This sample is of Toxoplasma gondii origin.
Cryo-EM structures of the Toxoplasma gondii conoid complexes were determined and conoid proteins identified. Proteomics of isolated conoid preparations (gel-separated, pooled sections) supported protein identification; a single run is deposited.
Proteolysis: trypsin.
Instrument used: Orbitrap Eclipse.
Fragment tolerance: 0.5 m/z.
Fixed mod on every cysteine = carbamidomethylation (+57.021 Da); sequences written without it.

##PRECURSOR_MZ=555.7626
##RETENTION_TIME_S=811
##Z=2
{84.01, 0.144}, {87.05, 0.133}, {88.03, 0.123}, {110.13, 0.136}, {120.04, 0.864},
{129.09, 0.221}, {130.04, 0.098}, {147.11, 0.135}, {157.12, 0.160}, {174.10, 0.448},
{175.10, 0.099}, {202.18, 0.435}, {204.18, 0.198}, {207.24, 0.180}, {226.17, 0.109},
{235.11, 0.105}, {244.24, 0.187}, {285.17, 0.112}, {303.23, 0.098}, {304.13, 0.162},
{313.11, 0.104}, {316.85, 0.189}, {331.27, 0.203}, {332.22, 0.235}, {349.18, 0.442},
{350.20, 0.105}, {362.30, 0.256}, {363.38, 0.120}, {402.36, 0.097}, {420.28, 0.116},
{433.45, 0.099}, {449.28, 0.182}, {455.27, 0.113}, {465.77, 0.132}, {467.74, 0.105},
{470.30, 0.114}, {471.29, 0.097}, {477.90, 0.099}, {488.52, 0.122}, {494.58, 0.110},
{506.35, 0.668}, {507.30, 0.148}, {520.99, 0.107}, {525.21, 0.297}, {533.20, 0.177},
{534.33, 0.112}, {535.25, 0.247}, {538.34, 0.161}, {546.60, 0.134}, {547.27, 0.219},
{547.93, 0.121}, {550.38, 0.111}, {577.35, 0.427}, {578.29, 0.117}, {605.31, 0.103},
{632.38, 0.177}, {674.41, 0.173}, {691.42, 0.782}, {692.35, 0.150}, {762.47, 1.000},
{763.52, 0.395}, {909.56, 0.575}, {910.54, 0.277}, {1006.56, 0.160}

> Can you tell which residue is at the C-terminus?
Lysine (K)

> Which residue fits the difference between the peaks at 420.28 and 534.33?
The two peaks differ by 114.05; this matches asparagine (N), residue mass 114.04.

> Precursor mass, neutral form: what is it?
1109.511 Da, which is the difference m/z − 1.00728 multiplied by 2.

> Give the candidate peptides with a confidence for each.
1. NSFANAGSSAGK, probability 98%

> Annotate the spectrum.
87.05 = a1, 120.04 = immonium F, 147.11 = y1, 174.10 = a2, 202.18 = b2, 204.18 = y2, 331.27 = b3-H2O, 332.22 = b3-NH3, 349.18 = b3, 350.20 = b3 iso1, 362.30 = y4, 420.28 = b4, 449.28 = y5, 455.27 = y10(2+), 506.35 = y6, 507.30 = y6 iso1, 534.33 = b5, 577.35 = y7, 578.29 = y7 iso1, 605.31 = b6, 674.41 = y8-NH3, 691.42 = y8, 692.35 = y8 iso1, 762.47 = y9, 763.52 = y9 iso1, 909.56 = y10, 910.54 = y10 iso1

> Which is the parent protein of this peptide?
Transmembrane protein (TGME49_226580, S8G616), residues 363 to 374.

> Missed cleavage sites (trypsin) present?
None were missed.